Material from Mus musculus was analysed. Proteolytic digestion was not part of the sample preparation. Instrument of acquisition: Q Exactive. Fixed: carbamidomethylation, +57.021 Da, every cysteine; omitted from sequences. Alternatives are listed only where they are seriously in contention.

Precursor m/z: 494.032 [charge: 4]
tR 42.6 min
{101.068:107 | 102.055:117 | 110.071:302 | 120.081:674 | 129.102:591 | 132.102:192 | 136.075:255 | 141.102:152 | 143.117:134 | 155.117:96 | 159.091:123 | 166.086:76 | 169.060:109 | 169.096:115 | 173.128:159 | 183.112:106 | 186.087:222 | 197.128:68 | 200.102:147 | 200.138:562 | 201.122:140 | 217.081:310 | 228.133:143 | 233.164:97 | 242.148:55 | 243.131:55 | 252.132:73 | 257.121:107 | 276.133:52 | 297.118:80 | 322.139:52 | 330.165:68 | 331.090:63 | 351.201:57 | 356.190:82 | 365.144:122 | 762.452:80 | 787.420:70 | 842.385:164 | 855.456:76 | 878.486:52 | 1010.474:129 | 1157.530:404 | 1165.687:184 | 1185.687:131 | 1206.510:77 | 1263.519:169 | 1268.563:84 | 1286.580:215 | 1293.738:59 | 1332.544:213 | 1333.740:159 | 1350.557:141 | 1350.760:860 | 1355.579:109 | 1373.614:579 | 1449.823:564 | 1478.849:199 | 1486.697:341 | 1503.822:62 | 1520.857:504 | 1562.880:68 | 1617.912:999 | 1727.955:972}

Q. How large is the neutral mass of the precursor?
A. Multiplying (m/z − 1.00728) by 4 gives a neutral mass of 1972.099 Da.

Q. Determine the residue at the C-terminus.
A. Phenylalanine (F)

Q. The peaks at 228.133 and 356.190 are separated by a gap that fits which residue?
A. The match is glutamine (Q): gap 128.057, residue mass 128.059.

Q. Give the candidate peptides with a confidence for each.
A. NIQPAVGQFQKARKLQF
ID confidence: 0.99

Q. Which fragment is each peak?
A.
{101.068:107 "none" | 102.055:117 "none" | 110.071:302 "none" | 120.081:674 "Imm-F" | 129.102:591 "none" | 132.102:192 "none" | 136.075:255 "none" | 141.102:152 "none" | 143.117:134 "none" | 155.117:96 "none" | 159.091:123 "none" | 166.086:76 "y1+" | 169.060:109 "none" | 169.096:115 "none" | 173.128:159 "none" | 183.112:106 "none" | 186.087:222 "none" | 197.128:68 "none" | 200.102:147 "none" | 200.138:562 "a2+" | 201.122:140 "none" | 217.081:310 "none" | 228.133:143 "b2+" | 233.164:97 "none" | 242.148:55 "none" | 243.131:55 "none" | 252.132:73 "none" | 257.121:107 "none" | 276.133:52 "y2-H2O+" | 297.118:80 "none" | 322.139:52 "none" | 330.165:68 "none" | 331.090:63 "none" | 351.201:57 "none" | 356.190:82 "b3+" | 365.144:122 "none" | 762.452:80 "y6+" | 787.420:70 "none" | 842.385:164 "none" | 855.456:76 "none" | 878.486:52 "none" | 1010.474:129 "none" | 1157.530:404 "none" | 1165.687:184 "y9+" | 1185.687:131 "none" | 1206.510:77 "none" | 1263.519:169 "none" | 1268.563:84 "none" | 1286.580:215 "none" | 1293.738:59 "y10+" | 1332.544:213 "none" | 1333.740:159 "y11-NH3+" | 1350.557:141 "none" | 1350.760:860 "y11+" | 1355.579:109 "none" | 1373.614:579 "none" | 1449.823:564 "y12+" | 1478.849:199 "none" | 1486.697:341 "none" | 1503.822:62 "y13-NH3+" | 1520.857:504 "y13+" | 1562.880:68 "none" | 1617.912:999 "y14+" | 1727.955:972 "none"}

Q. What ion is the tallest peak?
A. m/z 1617.912 represents y14+, namely the last 14 residues (PAVGQFQKARKLQF), charge 1+.